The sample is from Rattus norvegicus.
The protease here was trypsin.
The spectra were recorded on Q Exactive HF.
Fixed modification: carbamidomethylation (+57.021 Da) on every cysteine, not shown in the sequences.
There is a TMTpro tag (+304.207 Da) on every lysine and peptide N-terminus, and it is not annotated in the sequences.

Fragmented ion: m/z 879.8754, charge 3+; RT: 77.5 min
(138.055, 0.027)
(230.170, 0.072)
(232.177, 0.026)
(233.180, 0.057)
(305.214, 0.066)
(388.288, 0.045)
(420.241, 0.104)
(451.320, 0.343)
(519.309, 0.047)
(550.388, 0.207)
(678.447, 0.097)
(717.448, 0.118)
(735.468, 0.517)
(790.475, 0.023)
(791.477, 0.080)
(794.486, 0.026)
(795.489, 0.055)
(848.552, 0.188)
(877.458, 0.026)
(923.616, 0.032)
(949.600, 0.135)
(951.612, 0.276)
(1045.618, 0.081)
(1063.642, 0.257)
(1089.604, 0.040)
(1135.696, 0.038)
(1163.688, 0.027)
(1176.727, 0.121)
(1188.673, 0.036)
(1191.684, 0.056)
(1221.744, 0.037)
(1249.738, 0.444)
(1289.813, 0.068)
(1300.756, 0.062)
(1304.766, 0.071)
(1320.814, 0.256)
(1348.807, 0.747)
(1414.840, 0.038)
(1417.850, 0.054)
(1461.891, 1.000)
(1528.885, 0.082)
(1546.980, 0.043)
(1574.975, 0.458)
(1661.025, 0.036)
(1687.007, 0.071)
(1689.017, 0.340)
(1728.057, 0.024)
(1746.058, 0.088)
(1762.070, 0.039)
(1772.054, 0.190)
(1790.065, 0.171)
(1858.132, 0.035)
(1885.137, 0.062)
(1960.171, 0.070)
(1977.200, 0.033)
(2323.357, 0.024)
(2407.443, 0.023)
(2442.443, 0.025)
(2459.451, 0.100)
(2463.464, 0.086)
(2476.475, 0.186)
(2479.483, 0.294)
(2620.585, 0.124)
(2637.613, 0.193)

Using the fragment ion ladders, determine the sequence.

With m/z 879.8754 and charge 3+, the precursor has a neutral mass of 2636.604 Da.

Series: y; read from: C-terminus; start: water plus a proton (19.018):
y1 451.320: +432.302 = K(+304.21)
y2 550.388: +99.068 = V
y3 678.447: +128.059 = Q
y4 735.468: +57.021 = G
y5 848.552: +113.084 = L/I
y6 949.600: +101.048 = T
y7 1063.642: +114.042 = N
y8 1176.727: +113.085 = L/I
y9 1289.813: +113.086 = L/I
y? 1687.007: +397.194 = a gap that this step does not resolve
Last y -> MH+ (whole peptide): 950.60 = a gap that this step does not resolve

Stepping through the b ions from the N-terminus, beginning from a proton (1.007):
b1 420.241: +419.234 = D with the terminal +304.21
b2 519.309: +99.068 = V
b3 951.612: +432.303 = K(+304.21)
b5 1135.696: +184.084 = a gap, perhaps P + S
b6 1249.738: +114.042 = N
b7 1348.807: +99.069 = V
b8 1461.891: +113.084 = L/I
b9 1574.975: +113.084 = L/I
b10 1689.017: +114.042 = N
b11 1790.065: +101.048 = T
b13 1960.171: +170.106 = a gap, perhaps A + V, or G + L/I
Last b ion to MH+ minus water: 659.43 = a gap that this step does not resolve

Sequence with mass gaps: DVK[184.084]NVLLNTLGQVK. Any L could be I.

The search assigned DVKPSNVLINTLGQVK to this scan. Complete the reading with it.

184.084 Da is PS, whose residues add up to 184.085.
The whole peptide comes to 2636.605 Da, against 2636.604 measured.

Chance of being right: 0.99
Marked peaks: 1461.89 (b8) | 1348.81 (b7) | 735.47 (y4) | 1574.98 (b9) | 1249.74 (b6) | 451.32 (y1) | 1689.02 (b10) | 951.61 (b3) | 1063.64 (y7) | 1320.81 (a7) | 550.39 (y2) | 2637.61 (precursor) | 1772.05 (b11-H2O) | 848.55 (y5) | 1790.07 (b11) | 949.60 (y6) | 1176.73 (y8) | 420.24 (b1) | 678.45 (y3) | 1687.01 (y13) | 1960.17 (b13) | 1289.81 (y9) | 305.21 (cleaved tag) | 1885.14 (b12-H2O) | 519.31 (b2) | 1546.98 (a9) | 1762.07 (a11) | 1135.70 (b5) | 1221.74 (a6) | 1661.03 (a10) | 923.62 (a3)